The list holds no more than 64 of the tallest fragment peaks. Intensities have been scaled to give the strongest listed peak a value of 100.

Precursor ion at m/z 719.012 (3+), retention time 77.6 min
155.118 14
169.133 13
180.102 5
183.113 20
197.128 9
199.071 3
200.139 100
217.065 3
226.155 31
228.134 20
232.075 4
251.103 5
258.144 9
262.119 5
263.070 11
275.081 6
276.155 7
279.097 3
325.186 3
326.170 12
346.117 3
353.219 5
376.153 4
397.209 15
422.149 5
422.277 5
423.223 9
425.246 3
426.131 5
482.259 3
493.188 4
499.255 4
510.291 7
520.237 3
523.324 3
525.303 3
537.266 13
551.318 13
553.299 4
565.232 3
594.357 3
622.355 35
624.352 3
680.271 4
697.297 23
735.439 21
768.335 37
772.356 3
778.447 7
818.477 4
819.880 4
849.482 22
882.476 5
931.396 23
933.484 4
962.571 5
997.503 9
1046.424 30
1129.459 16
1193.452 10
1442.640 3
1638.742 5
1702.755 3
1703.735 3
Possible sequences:
- NLPKPVDALM(+15.99)EYAC(+57.02)NFEK (near certain, 99%)
PTMs: oxidation on M10 and carbamidomethylation on C14 | Bonds covered: 9 of 17 | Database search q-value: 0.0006 | From protein: Alpha-macroglobulin receptor-binding domain-containing protein (DPMN_092859, A0A9D4L2A4) | Protein's organism: Dreissena polymorpha | Neutral mass: 2154.014 Da
Fragment ions: a2 at 200.139; y6 at 768.335; y7 at 931.396; y5 at 697.297; b2 at 228.134; y4 at 537.266; y2-H2O at 258.144; y3 at 423.223; y2 at 276.155; internal C(+57.02)NF at 422.149; y14-CH4SO at 1638.742; internal PKPV at 422.277; y5-NH3 at 680.271; y6-NH3++ at 376.153; internal AC(+57.02)NF at 493.188; internal AC(+57.02)N at 346.117; b3 at 325.186; y14 at 1702.755; y4-NH3 at 520.237

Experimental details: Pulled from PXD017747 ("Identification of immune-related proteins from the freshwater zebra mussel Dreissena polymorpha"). The sample was taken from Dreissena polymorpha. The peptides come from proteins digested with trypsin. Recorded on Q Exactive HF.